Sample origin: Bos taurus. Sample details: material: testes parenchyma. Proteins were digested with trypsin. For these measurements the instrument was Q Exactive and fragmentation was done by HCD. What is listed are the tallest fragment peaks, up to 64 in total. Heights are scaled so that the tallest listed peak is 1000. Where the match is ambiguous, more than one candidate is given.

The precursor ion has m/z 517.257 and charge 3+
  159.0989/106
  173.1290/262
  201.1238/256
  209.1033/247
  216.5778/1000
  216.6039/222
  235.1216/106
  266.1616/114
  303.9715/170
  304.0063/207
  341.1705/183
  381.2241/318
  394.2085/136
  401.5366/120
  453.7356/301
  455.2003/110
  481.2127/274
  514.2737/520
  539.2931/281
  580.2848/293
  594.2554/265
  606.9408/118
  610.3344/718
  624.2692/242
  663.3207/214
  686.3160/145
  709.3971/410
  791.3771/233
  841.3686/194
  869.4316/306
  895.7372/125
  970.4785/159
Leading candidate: AHSGQVTC[Carbamidomethyl]VAASPHK (99%)
Modified residues: carbamidomethylation on C8 | Elemental formula: C64H104N22O21S | Share of listed intensity explained: 52% | Cleavages seen: 8 of 14 | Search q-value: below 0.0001 | Source protein: Methylosome protein WDR77 (WDR77, Q5E9I7) | Residues whose order the peaks leave open: A1-H2, S3-Q5, A11-S12, P13-K15
Interpreted peaks: int(VT-28) 173.1290, int(VT) 201.1238, b(2) 209.1033, int(PH) 235.1216, y(2)-18 266.1616, b(7)^2 341.1705, y(3) 381.2241, b(5) 481.2127, y(5) 539.2931, b(6) 580.2848, y(6) 610.3344, b(7)-18 663.3207, y(7) 709.3971, b(8) 841.3686, y(8) 869.4316, y(9) 970.4785